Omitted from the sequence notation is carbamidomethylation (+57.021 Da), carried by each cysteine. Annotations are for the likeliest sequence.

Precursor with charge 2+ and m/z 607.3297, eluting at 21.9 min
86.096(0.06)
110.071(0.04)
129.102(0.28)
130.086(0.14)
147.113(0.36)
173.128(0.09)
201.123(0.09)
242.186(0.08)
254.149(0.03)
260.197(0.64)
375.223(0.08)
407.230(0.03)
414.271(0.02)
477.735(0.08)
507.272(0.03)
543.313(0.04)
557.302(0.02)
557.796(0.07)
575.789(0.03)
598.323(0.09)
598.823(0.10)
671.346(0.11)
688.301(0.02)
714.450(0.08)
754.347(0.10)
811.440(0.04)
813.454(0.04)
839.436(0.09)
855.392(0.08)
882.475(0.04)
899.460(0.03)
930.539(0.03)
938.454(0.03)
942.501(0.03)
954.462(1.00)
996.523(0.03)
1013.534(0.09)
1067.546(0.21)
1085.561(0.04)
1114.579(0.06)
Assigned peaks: 86.096 Imm-L/I | 129.102 y(1)-H2O+ | 130.086 y(1)-NH3+ | 147.113 y(1)+ | 173.128 a(2)+ | 201.123 b(2)+ | 242.186 y(2)-H2O+ | 254.149 b(3)-H2O+ | 260.197 y(2)+ | 375.223 y(3)+ | 407.230 y(7)++ | 477.735 b(9)++ | 507.272 y(9)++ | 543.313 y(5)+ | 557.302 b(5)+ | 557.796 y(10)++ | 598.323 parent-H2O++ | 598.823 parent-H2O++ 13C | 671.346 b(6)+ | 811.440 a(8)+ | 813.454 y(7)+ | 839.436 b(8)+ | 942.501 y(8)+ | 954.462 b(9)+ | 1013.534 y(9)+ | 1067.546 b(10)+ | 1114.579 y(10)+
Proposed sequence: VTAERNPADLK - 99%
Calculated monoisotopic mass: 1212.6463 Da
Error: -1.2 ppm
Share of listed intensity explained: 87%
Cleavages seen: 9 of 10
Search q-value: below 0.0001
Neutral mass: 1212.645 Da
Order not fixed by the main ion series: P7-A8

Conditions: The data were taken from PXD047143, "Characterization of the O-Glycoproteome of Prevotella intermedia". Sample from Prevotella intermedia ATCC 25611 = DSM 20706. Conditions of this sample: strain: ATCC 25611. Digested with trypsin. Acquisition was done on Orbitrap Fusion Lumos.